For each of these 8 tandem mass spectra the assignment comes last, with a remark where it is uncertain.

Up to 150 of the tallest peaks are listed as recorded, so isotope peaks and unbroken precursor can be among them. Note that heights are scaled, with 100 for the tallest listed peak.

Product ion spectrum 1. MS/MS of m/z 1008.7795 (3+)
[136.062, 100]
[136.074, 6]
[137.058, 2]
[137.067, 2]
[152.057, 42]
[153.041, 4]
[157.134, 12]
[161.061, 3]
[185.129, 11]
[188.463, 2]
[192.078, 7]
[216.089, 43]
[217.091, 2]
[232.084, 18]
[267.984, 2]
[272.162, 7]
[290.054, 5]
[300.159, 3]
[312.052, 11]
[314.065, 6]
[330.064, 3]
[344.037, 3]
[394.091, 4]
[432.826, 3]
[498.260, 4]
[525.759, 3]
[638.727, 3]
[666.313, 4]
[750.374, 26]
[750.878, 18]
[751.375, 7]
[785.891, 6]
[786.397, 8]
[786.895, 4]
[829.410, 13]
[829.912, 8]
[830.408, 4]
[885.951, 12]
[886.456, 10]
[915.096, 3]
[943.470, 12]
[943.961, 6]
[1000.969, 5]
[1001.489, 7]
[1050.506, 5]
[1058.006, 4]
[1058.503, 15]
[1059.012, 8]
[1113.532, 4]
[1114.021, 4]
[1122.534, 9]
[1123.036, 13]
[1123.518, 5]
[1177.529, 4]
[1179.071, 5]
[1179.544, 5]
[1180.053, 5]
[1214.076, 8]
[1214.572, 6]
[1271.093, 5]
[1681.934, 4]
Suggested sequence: ALDS[+79.9663]NSLENDDLSAPGR[+10.0083]EPGHFNPESR[+10.0083]
Certainty: 0.60
Also possible: ALDSNS[+79.9663]LENDDLSAPGR[+10.0083]EPGHFNPESR[+10.0083] (0.40)
The peaks do not settle the modification site.
Taxon: Homo sapiens
Assignments, taking the likeliest candidate:
157.134	a2
185.129	b2
272.162	y2
300.159	b3
498.260	y4
525.759	y9(2+)
750.374	y13(2+)
750.878	y13(2+) isotope
751.375	y13(2+) 2nd isotope
785.891	y14(2+)
786.397	y14(2+) isotope
786.895	y14(2+) 2nd isotope
829.410	y15(2+)
829.912	y15(2+) isotope
830.408	y15(2+) 2nd isotope
885.951	y16(2+)
886.456	y16(2+) isotope
943.470	y17(2+)
943.961	y17(2+) isotope
1000.969	y18(2+)
1050.506	y9
1058.006	y19(2+)
1113.532	y20-H2O(2+)
1114.021	y20-NH3(2+)
1122.534	y20(2+)
1123.036	y20(2+) isotope
1179.071	y21(2+)
1179.544	y10
1214.076	y22-NH3(2+)
1214.572	y22-NH3(2+) isotope
1271.093	y23-NH3(2+)

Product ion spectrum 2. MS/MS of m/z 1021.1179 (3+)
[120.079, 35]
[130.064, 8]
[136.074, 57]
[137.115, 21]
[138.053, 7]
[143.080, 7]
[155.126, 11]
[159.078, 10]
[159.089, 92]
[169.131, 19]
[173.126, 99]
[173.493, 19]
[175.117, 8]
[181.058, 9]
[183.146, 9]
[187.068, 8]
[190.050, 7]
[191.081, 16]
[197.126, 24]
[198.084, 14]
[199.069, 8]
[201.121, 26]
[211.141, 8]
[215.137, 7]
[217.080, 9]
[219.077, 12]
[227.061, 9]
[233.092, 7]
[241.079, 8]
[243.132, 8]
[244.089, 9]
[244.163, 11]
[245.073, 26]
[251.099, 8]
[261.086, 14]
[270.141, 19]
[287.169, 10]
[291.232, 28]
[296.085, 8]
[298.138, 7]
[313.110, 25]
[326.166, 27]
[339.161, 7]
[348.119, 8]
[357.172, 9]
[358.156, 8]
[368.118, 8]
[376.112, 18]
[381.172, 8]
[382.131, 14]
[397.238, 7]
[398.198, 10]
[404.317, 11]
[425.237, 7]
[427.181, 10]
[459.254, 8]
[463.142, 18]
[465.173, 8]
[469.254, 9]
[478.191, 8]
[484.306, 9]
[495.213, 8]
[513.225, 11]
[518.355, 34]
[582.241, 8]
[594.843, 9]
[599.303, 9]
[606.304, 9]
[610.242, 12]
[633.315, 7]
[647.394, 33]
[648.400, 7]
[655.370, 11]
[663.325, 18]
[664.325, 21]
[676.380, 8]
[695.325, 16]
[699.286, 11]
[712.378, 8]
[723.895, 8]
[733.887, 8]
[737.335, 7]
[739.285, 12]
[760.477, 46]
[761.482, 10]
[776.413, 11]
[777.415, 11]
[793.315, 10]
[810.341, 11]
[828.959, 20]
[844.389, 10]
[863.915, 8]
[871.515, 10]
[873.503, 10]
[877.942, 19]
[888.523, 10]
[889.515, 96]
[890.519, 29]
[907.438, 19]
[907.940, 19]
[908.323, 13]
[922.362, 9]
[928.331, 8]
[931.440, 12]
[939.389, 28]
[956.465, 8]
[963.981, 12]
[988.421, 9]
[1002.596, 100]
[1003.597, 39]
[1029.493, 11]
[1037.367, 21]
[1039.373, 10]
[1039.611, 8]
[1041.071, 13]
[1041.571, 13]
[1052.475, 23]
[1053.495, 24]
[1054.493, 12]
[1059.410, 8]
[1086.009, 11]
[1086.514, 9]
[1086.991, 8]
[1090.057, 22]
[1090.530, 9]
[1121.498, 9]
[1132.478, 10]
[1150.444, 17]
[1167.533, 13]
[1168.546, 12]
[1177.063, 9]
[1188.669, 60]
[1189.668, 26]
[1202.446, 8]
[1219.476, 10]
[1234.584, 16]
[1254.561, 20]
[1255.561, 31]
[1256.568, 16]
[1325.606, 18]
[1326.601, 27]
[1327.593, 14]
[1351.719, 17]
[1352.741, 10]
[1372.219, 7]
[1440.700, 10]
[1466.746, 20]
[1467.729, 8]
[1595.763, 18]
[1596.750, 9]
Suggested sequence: SIS[+79.9663]QDS[+79.9663]LDELSMEDYWIELENIK[+8.0142]K[+8.0142]
Certainty: 0.85
Also possible: S[+79.9663]ISQDS[+79.9663]LDELSMEDYWIELENIK[+8.0142]K[+8.0142] (0.10)
The peaks do not settle the modification site.
Modified residues: phosphorylation on S3, phosphorylation on S6, a heavy SILAC label on K23 and a heavy SILAC label on K24 | Monoisotopic mass: 3060.3299 Da | Precursor mass error: +0.6 ppm | Taxon: Homo sapiens | Order not shown by the fragments: S1-I2, Q4-L7, D8-E9, M12-E13
Assignments, taking the likeliest candidate:
136.074	Imm-Y
137.115	y1-H2O
155.126	y1
159.089	Imm-W
173.126	a2
191.081	internal SM-CO
201.121	b2
215.137	internal EL-CO
217.080	internal DE-CO
219.077	internal SM
227.061	internal DE-H2O
233.092	internal ME-CO
243.132	internal EL
244.089	internal QD
245.073	internal DE
261.086	internal ME
270.141	b3-H3PO4
291.232	y2
339.161	internal LEN-H2O
348.119	internal SME
357.172	internal LEN
358.156	internal LDE
368.118	b3
376.112	internal MED
398.198	b4-H3PO4
404.317	y3
463.142	internal SMED
465.173	internal DYW
513.225	b5-H3PO4
518.355	y4
594.843	y9(2+)
647.394	y5
648.400	y5 isotope
676.380	y10(2+)
733.887	y11(2+)
760.477	y6
761.482	y6 isotope
793.315	b7-H3PO4
863.915	y13(2+)
871.515	y7-H2O
889.515	y7
890.519	y7 isotope
907.438	y14(2+)
907.940	y14(2+) isotope
908.323	b8-H3PO4
963.981	y15(2+)
1002.596	y8
1003.597	y8 isotope
1037.367	b9-H3PO4
1086.009	y17(2+)
1086.514	y17(2+) isotope
1150.444	b10-H3PO4
1177.063	y19-H3PO4(2+)
1188.669	y9
1189.668	y9 isotope
1234.584	y20-H3PO4(2+)
1351.719	y10
1352.741	y10 isotope
1466.746	y11
1467.729	y11 isotope

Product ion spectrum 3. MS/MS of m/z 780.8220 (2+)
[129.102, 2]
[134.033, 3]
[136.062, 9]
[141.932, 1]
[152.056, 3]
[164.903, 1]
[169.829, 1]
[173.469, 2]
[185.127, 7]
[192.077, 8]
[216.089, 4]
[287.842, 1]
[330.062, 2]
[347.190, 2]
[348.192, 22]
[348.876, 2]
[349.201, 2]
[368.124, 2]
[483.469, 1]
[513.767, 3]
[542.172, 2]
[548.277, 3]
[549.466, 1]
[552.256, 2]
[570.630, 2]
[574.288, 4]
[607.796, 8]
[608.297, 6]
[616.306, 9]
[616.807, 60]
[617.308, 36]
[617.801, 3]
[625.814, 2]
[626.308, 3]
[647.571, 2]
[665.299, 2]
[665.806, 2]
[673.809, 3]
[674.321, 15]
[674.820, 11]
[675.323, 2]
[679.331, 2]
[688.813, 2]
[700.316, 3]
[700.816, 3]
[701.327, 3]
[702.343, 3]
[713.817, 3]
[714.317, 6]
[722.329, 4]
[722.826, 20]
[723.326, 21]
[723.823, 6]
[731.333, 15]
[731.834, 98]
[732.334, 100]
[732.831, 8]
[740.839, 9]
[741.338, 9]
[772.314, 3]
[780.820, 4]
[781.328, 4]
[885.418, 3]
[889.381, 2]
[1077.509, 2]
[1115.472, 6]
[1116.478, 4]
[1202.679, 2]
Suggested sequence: DDHS[+79.9663]ASR[+10.0083]QPEYR[+10.0083]
Certainty: 0.85
Also possible: DDHSAS[+79.9663]R[+10.0083]QPEYR[+10.0083] (0.10)
The peaks do not settle the modification site.
Modified residues: phosphorylation on S4, a heavy SILAC label on R7 and a heavy SILAC label on R12 | Monoisotopic mass: 1559.6269 Da | Precursor mass error: +1.6 ppm | Taxon: Homo sapiens | Order not shown by the fragments: A5-R7, P9-E10
Assignments, taking the likeliest candidate:
185.127	y1
348.192	y2
349.201	y2 isotope
368.124	b3
513.767	y8(2+)
548.277	y9-H3PO4(2+)
574.288	y4
616.807	y10-H3PO4(2+)
617.308	y10-H3PO4(2+) isotope
617.801	y10-H3PO4(2+) 2nd isotope
665.806	y10(2+)
674.321	y11-H3PO4(2+)
674.820	y11-H3PO4(2+) isotope
675.323	y11-H3PO4(2+) 2nd isotope
702.343	y5
714.317	y11-H2O(2+)
723.326	y11(2+)
723.823	y11(2+) isotope
731.834	parent-H3PO4(2+)
732.334	parent-H3PO4(2+) isotope
732.831	parent-H3PO4(2+) 2nd isotope
772.314	parent-NH3(2+)
780.820	parent(2+)
781.328	parent(2+) isotope
889.381	b8-H3PO4
1115.472	b10-H3PO4
1116.478	b10-H3PO4 isotope

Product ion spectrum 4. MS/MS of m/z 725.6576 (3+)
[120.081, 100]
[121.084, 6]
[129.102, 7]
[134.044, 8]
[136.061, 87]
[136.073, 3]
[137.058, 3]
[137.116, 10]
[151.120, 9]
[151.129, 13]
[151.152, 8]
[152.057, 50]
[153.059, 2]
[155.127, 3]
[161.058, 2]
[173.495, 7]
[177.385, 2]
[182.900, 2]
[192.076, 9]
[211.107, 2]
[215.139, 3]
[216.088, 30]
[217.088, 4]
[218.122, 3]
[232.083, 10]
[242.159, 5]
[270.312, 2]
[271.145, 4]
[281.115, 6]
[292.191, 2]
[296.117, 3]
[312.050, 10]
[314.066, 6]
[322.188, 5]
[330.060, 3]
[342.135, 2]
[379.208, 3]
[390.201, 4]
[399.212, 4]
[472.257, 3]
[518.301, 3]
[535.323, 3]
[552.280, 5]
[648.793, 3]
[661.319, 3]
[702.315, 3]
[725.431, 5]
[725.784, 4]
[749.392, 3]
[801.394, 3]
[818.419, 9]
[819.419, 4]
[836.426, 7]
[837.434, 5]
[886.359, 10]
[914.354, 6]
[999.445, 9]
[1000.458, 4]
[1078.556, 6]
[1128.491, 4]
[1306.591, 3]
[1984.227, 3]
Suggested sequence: no peptide assigned

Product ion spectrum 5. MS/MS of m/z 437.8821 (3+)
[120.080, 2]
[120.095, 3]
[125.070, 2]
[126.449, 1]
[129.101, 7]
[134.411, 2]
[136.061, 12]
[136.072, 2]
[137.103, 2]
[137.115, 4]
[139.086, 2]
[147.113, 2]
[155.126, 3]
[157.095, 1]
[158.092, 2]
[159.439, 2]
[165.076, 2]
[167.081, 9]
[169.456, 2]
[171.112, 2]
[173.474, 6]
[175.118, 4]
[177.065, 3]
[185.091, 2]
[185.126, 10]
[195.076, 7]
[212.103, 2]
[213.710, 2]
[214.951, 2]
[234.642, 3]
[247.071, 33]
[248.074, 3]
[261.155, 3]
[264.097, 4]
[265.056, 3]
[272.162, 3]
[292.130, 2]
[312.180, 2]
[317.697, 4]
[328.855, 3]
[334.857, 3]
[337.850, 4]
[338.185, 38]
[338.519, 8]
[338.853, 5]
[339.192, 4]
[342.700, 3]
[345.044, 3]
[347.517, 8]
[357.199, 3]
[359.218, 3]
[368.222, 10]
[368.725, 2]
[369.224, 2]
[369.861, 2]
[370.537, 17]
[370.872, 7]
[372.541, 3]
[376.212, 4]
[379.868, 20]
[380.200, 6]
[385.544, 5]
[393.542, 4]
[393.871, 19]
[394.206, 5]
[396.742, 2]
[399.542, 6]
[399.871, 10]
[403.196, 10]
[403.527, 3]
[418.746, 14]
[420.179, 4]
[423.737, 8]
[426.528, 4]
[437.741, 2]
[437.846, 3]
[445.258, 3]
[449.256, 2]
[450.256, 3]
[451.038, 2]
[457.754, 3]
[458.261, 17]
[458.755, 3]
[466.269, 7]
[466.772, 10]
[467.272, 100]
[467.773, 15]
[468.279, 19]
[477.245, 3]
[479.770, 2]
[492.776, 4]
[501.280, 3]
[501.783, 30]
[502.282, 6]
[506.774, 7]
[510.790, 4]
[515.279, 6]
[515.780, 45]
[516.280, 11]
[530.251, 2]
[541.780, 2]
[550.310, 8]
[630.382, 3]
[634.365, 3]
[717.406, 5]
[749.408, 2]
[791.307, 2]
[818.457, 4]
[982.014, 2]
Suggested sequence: NPS[+79.9663]PTTR[+10.0083]PVSR[+10.0083]
Certainty: 0.99
Also possible: none
Modified residues: phosphorylation on S3, a heavy SILAC label on R7 and a heavy SILAC label on R11 | Monoisotopic mass: 1310.6247 Da | Precursor mass error: -0.2 ppm | Taxon: Homo sapiens | Order not shown by the fragments: P8-V9
Assignments:
185.126	y1
195.076	b2-NH3
212.103	b2
234.642	y4(2+)
272.162	y2
317.697	y5(2+)
359.218	y6-H2O(2+)
368.222	y6(2+)
368.725	y6(2+) isotope
399.871	y10(3+)
418.746	y7(2+)
458.261	y8-H2O(2+)
458.755	y8-NH3(2+)
466.269	internal PTTR[+10.0083]
467.272	y8(2+)
467.773	y8(2+) isotope
501.783	y9-H3PO4(2+)
502.282	y9-H3PO4(2+) isotope
515.279	b10-H3PO4(2+)
550.310	y10-H3PO4(2+)

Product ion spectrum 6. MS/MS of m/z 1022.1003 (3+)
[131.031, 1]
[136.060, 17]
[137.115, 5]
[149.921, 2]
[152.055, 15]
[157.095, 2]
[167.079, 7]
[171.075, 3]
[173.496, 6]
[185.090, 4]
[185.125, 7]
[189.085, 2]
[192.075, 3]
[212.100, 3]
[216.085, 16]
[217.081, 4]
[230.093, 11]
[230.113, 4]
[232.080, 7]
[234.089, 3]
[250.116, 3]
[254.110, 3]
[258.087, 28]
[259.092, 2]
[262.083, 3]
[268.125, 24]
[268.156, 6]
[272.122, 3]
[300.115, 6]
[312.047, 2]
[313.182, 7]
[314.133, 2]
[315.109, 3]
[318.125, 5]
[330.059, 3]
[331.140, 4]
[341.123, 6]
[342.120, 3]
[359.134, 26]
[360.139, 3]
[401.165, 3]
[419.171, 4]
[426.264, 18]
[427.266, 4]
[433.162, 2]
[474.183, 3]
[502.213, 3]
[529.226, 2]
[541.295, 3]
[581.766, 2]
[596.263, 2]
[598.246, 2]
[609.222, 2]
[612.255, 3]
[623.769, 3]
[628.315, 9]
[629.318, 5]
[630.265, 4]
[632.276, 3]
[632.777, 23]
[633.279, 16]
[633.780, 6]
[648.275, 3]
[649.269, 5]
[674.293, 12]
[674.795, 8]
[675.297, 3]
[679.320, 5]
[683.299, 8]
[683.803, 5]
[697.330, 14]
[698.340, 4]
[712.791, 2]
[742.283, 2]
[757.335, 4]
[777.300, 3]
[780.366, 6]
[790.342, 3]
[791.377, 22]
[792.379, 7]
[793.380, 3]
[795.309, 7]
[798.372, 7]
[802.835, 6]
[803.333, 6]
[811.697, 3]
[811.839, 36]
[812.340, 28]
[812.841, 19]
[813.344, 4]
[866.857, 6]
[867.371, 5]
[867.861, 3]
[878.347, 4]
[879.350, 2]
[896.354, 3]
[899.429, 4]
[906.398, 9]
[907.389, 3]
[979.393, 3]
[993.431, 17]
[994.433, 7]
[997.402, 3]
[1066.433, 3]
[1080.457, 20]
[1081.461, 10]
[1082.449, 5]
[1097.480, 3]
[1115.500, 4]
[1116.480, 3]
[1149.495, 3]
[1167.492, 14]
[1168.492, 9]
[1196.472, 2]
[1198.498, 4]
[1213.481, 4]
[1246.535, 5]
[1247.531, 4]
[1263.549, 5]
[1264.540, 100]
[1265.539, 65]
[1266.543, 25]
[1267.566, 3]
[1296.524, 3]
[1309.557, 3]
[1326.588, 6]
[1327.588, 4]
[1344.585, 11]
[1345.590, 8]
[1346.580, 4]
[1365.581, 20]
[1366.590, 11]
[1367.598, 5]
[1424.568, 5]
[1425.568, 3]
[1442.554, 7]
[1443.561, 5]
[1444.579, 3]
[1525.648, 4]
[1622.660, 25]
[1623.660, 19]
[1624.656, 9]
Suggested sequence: MK[+8.0142]S[+79.9663]SSSVTTSETQPC[+57.0215]TPSSSDYSDLQR[+10.0083]
Certainty: 0.40
Also possible: MK[+8.0142]SS[+79.9663]SSVTTSETQPC[+57.0215]TPSSSDYSDLQR[+10.0083] (0.30); MK[+8.0142]SSS[+79.9663]SVTTSETQPC[+57.0215]TPSSSDYSDLQR[+10.0083] (0.25)
The peaks do not settle the modification site.
Taxon: Homo sapiens
Assignments, taking the likeliest candidate:
157.095	y2(2+)
167.079	internal PS-H2O
171.075	internal TS-H2O
185.090	internal PS
185.125	y1
189.085	internal TS
212.100	internal TQ-H2O
217.081	internal SE
230.093	internal PC[+57.0215]-CO
230.113	internal TQ
234.089	internal C[+57.0215]T-CO
254.110	internal PSS-H2O
258.087	internal PC[+57.0215]
259.092	internal PC[+57.0215] isotope
262.083	internal C[+57.0215]T
268.156	b2
272.122	internal PSS
300.115	internal TSE-H2O
313.182	y2
318.125	internal TSE
341.123	internal PC[+57.0215]T-H2O
342.120	internal PC[+57.0215]T-H2O isotope
359.134	internal PC[+57.0215]T
360.139	internal PC[+57.0215]T isotope
419.171	internal TTSE
426.264	y3
427.266	y3 isotope
474.183	internal PSSSD
541.295	y4
598.246	b11-H2O(2+)
609.222	b5
623.769	y11-H2O(2+)
628.315	y5
629.318	y5 isotope
632.777	y11(2+)
633.279	y11(2+) isotope
633.780	y11(2+) 2nd isotope
674.293	y12-H2O(2+)
674.795	y12-H2O(2+) isotope
675.297	y12-H2O(2+) 2nd isotope
683.299	y12(2+)
683.803	y12(2+) isotope
697.330	b7-H3PO4
698.340	b7-H3PO4 isotope
712.791	b13-H2O(2+)
777.300	b7-H2O
791.377	y6
792.379	y6 isotope
793.380	y6 2nd isotope
795.309	b7
798.372	b8-H3PO4
802.835	y14-H2O(2+)
803.333	y14-H2O(2+) isotope
811.839	y14(2+)
812.340	y14(2+) isotope
812.841	y14(2+) 2nd isotope
813.344	y14(2+) 3rd isotope
866.857	y15-H2O(2+)
867.371	y15-NH3(2+)
867.861	y15-NH3(2+) isotope
878.347	b8-H2O
879.350	b8-H2O isotope
896.354	b8
899.429	b9-H3PO4
906.398	y7
907.389	y7 isotope
979.393	b9-H2O
993.431	y8
994.433	y8 isotope
997.402	b9
1066.433	b10-H2O
1080.457	y9
1081.461	y9 isotope
1082.449	y9 2nd isotope
1115.500	b11-H3PO4
1149.495	y10-H2O
1167.492	y10
1168.492	y10 isotope
1196.472	b11-NH3
1213.481	b11
1246.535	y11-H2O
1247.531	y11-H2O isotope
1263.549	y23-NH3(2+)
1264.540	y11
1265.539	y11 isotope
1266.543	y11 2nd isotope
1267.566	y11 3rd isotope
1296.524	b12-H2O
1344.585	b13-H3PO4
1345.590	b13-H3PO4 isotope
1346.580	b13-H3PO4 2nd isotope
1365.581	y12
1366.590	y12 isotope
1367.598	y12 2nd isotope
1424.568	b13-H2O
1425.568	b13-H2O isotope
1442.554	b13
1443.561	b13 isotope
1444.579	b13 2nd isotope
1525.648	y13
1622.660	y14
1623.660	y14 isotope
1624.656	y14 2nd isotope

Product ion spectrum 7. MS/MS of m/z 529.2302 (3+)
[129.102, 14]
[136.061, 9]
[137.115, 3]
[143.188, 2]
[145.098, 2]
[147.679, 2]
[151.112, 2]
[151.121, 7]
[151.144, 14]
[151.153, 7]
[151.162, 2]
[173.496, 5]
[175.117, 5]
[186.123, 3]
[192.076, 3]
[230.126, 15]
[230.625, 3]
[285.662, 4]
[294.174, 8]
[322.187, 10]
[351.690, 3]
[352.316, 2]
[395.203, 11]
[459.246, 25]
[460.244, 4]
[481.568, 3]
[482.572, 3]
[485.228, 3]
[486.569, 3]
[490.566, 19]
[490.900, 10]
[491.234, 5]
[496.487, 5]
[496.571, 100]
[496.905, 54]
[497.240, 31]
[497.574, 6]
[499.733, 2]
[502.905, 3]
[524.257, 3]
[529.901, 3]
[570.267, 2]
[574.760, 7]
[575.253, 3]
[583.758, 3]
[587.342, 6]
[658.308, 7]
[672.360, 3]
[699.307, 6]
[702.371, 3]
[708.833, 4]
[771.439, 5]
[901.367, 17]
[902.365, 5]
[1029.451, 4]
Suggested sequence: ATDRGS[+79.9663]ESDKHFR
Certainty: 0.95
Also possible: none
Modified residues: phosphorylation on S6 | Monoisotopic mass: 1584.6682 Da | Precursor mass error: +0.4 ppm | Taxon: Homo sapiens | Order not shown by the fragments: A1-E7
Assignments:
145.098	a2
175.117	y1
230.126	y3(2+)
230.625	y3(2+) isotope
285.662	y4-NH3(2+)
294.174	y4(2+)
322.187	y2
351.690	y5(2+)
395.203	y6(2+)
459.246	y3
460.244	y3 isotope
496.571	parent-H3PO4(3+)
496.905	parent-H3PO4(3+) isotope
497.240	parent-H3PO4(3+) 2nd isotope
497.574	parent-H3PO4(3+) 3rd isotope
570.267	b6-H3PO4
583.758	b11-H3PO4(2+)
587.342	y4
658.308	y11-H3PO4(2+)
699.307	b7-H3PO4
702.371	y5
708.833	y12-H3PO4(2+)
901.367	b9-H3PO4
902.365	b9-H3PO4 isotope
1029.451	b10-H3PO4

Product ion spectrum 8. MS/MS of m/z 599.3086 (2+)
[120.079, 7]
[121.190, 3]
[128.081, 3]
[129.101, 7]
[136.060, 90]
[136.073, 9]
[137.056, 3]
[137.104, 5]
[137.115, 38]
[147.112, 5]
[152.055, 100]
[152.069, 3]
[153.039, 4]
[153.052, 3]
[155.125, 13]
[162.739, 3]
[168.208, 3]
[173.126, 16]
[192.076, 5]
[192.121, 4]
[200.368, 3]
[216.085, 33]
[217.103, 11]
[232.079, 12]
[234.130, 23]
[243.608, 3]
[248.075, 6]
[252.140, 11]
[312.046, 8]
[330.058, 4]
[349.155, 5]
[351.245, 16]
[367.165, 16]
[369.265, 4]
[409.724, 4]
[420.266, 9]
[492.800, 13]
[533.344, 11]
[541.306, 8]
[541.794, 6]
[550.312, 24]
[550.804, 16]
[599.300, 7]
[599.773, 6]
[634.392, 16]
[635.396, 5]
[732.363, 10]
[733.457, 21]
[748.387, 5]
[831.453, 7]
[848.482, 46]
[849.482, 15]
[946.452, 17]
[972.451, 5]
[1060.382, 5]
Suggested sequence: DK[+8.0142]DVTLS[+79.9663]PVK[+8.0142]
Certainty: 0.99
Also possible: none
Modified residues: a heavy SILAC label on K2, phosphorylation on S7 and a heavy SILAC label on K10 | Monoisotopic mass: 1196.6025 Da | Precursor mass error: +0.1 ppm | Taxon: Homo sapiens | Order not shown by the fragments: T5-S7, P8-V9
Assignments:
137.115	y1-H2O
155.125	y1
234.130	b2-H2O
252.140	b2
349.155	b3-H2O
351.245	y3
367.165	b3
420.266	y4-H3PO4
492.800	y9-H3PO4(2+)
533.344	y5-H3PO4
541.794	y9(2+)
550.312	parent-H3PO4(2+)
550.804	parent-H3PO4(2+) isotope
599.300	parent(2+)
634.392	y6-H3PO4
635.396	y6-H3PO4 isotope
732.363	y6
733.457	y7-H3PO4
831.453	y7
848.482	y8-H3PO4
849.482	y8-H3PO4 isotope
946.452	y8

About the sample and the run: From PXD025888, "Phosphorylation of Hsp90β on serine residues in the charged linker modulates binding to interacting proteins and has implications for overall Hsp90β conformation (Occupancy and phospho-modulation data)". Sample: Homo sapiens. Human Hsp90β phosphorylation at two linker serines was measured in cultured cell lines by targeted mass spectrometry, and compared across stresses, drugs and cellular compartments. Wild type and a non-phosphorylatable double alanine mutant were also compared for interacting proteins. Which instrument? Orbitrap Fusion.